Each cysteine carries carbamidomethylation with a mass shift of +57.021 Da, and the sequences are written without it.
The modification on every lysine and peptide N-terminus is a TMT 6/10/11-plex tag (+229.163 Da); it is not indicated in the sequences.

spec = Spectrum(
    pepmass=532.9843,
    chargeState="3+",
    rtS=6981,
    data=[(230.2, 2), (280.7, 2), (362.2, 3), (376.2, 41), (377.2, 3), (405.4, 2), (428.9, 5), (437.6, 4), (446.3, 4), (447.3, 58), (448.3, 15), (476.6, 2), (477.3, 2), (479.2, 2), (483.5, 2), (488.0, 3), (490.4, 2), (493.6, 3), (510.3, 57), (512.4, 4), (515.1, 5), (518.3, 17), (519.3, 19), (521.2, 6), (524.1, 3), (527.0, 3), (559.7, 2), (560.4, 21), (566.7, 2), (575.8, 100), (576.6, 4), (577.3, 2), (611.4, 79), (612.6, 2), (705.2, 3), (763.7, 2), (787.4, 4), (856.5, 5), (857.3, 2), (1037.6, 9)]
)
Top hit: APELFSYIAK
Match confidence: 99%
Modifications: only the fixed ones; Molecular formula: C71[13C]8H123N13[15N]2O19; Calculated mass: 1595.9329 Da; Precursor mass error: -1.1 ppm; Order not shown by the fragments: A1-L4
Explained peaks: y3++ (280.7) | y4++ (362.2) | y1 (376.2) | y1 iso1 (377.2) | y2 (447.3) | y2 iso1 (448.3) | y6++ (479.2) | b7-H2O++ (510.3) | b7++ (519.3) | y3 (560.4) | b8++ (575.8) | b9++ (611.4) | b5 (787.4) | b6-H2O (856.5) | b6-H2O iso1 (857.3) | b7 (1037.6)

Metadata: The sample derives from Homo sapiens. Experimental condition: fraction: 2. The protease used was trypsin. Instrument: Orbitrap Fusion Lumos (fragmentation by CID). Fragments were measured at unit resolution, so match them within 0.5 m/z.